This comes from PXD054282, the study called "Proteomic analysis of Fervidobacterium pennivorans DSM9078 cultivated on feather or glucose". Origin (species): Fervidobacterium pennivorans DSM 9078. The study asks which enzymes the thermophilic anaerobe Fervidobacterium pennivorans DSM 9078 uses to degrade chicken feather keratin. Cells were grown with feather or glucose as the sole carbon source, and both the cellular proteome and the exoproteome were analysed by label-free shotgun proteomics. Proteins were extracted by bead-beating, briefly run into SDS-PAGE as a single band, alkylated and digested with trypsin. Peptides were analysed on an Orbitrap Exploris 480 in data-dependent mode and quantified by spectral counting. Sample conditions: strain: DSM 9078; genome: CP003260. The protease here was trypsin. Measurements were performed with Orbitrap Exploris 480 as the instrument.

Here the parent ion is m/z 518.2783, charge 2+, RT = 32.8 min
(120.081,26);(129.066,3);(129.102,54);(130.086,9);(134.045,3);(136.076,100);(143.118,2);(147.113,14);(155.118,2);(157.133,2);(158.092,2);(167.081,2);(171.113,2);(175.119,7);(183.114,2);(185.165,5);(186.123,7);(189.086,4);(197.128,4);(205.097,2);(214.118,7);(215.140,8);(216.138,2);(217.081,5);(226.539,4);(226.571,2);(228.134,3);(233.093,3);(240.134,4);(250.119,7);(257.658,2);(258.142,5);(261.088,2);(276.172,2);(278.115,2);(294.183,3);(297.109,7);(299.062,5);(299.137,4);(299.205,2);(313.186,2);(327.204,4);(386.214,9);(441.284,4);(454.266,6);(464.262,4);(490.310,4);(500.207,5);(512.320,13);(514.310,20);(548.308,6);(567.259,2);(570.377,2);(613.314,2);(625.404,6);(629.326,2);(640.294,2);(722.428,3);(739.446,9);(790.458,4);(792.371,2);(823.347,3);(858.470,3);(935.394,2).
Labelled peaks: 134.045 -> y1, 136.076 -> Imm-Y, 183.114 -> b2-17, 214.118 -> int(AAA), 297.109 -> y2, 299.205 -> b3, 313.186 -> int(AVAA), 327.204 -> int(AAAI), 441.284 -> b5, 512.320 -> b6, 625.404 -> b7, 722.428 -> b8-17, 739.446 -> b8
Possible identities:
1. KAVAAAINYD: 80%
Observed mass: 1034.542 Da